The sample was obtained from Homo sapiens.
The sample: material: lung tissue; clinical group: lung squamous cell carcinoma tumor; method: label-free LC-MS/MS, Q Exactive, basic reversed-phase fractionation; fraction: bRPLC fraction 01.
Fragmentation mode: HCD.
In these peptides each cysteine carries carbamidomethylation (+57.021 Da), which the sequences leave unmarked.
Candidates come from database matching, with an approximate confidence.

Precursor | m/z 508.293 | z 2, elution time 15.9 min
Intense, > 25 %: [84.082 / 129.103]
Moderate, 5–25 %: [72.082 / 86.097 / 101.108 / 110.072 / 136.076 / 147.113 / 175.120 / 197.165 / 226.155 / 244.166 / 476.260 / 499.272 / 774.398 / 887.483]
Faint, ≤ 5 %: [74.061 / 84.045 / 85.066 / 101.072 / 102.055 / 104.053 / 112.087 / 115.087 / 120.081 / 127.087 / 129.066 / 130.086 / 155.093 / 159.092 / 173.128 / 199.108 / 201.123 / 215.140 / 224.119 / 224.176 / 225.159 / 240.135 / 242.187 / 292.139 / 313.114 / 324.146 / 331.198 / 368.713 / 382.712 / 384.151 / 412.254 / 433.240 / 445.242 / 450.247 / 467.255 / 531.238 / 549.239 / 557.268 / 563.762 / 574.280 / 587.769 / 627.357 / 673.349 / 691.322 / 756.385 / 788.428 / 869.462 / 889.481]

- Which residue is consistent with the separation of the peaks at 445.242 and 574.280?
  It works out to 129.038, which fits glutamate (E) (residue mass 129.043).

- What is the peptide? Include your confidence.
  KLTVENSPK
Certainty: 99%
Other contenders: -

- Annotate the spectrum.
  * 72.082 = V immonium
* 74.061 = T immonium
* 84.045 = E-H2O immonium
* 84.082 = K-NH3 immonium
* 86.097 = L/I immonium
* 101.108 = a1
* 102.055 = E immonium
* 129.103 = y1-H2O
* 130.086 = y1-NH3
* 147.113 = y1
* 224.176 = b2-H2O
* 225.159 = b2-NH3
* 226.155 = y2-H2O
* 242.187 = b2
* 244.166 = y2
* 331.198 = y3
* 445.242 = y4
* 574.280 = y5
* 673.349 = y6
* 756.385 = y7-H2O
* 774.398 = y7
* 869.462 = b8
* 887.483 = y8

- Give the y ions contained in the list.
  y1, y2, y3, y4, y5, y6, y7 and y8.

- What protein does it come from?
  Density-regulated protein (DENR, O43583), residues 67 to 75.